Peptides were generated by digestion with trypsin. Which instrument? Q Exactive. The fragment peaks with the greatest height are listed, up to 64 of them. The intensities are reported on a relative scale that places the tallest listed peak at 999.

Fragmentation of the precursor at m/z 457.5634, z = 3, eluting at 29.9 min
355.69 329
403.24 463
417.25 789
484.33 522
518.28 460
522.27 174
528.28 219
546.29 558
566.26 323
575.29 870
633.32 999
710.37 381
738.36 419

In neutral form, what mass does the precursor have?
That works out to 1369.668 Da: (m/z − 1.00728) × 3.

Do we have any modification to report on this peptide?
Yes. To report: deamidation on N4.

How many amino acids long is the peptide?
A total of 11 residues.

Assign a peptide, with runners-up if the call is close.
FRVN[+0.9840]GYSEIER
Posterior probability: 95%
Competing matches: none

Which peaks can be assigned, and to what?
403.24,b3
417.25,y3
518.28,b4
528.28,y4-H2O
546.29,y4
575.29,b5
633.32,y5
710.37,a6
738.36,b6